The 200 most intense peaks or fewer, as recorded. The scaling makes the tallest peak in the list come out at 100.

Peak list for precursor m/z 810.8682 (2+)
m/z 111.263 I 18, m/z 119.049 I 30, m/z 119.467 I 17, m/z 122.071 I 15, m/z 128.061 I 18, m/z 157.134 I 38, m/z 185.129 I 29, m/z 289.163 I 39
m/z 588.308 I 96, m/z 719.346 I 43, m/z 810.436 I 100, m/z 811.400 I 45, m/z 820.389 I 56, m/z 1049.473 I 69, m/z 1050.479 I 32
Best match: ALGDSQDNTMGLENR
How sure: 90%
Formula: C63H105N21O27S; Calculated monoisotopic mass: 1619.7209 Da; Bonds covered: 6 of 14; Protein: Probable nucleolar protein 5-2 (NOP5-2, Q9MAB3); Taxon: Arabidopsis thaliana; Observed mass: 1619.722 Da; Residues the ladder does not order: A1-L2, G3-Q6, D7-N8, G11-E13, N14-R15
Explained peaks: 588.31 y5, 1049.47 y9, 820.39 y7, 719.35 y6, 289.16 y2, 157.13 a2, 1050.48 y9+i, 185.13 b2

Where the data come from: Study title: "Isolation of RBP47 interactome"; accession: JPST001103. The sample was prepared from Arabidopsis thaliana. Leaf extracts immunoprecipitated with anti-GFP magnetic beads (µMACS), on-bead trypsin digestion, stage-tip desalting; nanoLC C18 (Waters BEH, 25 cm) on Orbitrap Eclipse, DDA HCD, label-free iBAQ quantification in MaxQuant. Conditions of this sample: material: leaf; extract: anti-GFP immunoprecipitate, on-bead tryptic digest. The proteins had been digested by trypsin.